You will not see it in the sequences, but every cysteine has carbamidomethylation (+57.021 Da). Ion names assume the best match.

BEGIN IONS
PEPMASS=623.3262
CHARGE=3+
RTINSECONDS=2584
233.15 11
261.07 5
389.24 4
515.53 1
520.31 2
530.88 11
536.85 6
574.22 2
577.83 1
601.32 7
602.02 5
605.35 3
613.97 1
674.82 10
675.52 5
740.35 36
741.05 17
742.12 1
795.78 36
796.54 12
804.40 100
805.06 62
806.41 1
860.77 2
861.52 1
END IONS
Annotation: 601.32 is y11^2 | 674.82 is y12^2 +F | 740.35 is y13^2 +M | 804.40 is y14^2 +Q | 536.85 is y14^3 | 261.07 is b2 +FI | 389.24 is b3 +Q | 233.15 is a2
Sequence: FIQMFGDVVQEIGKEK
Reliability: 0.99
Alternative assignments: nothing close
Modified residues: none; Bonds covered: 4 of 15; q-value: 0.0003; Measured neutral mass: 1866.957 Da

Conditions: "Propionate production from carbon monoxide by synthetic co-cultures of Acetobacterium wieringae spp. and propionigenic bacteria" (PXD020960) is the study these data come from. The study's record names Acetobacterium wieringae and Anaerotignum neopropionicum DSM 3847. The sample: strain: Acetobacterium wieringae strain JM + Anaerotignum neopropionicum DSM 3847; material: cell pellet; treatment: carbon monoxide with 20 mM acetate; medium: basal medium with 1 mM formate, 0.1 g/L yeast extract, 20 mM acetate, CO/N2/CO2 (50:30:20) headspace; time: day 4; extract: SDS lysate, in-gel trypsin digest; fraction: gel slice 1. Proteolysis was carried out with trypsin. These are CID spectra acquired on LTQ Orbitrap. MS2 resolution: low (0.5 m/z tolerance).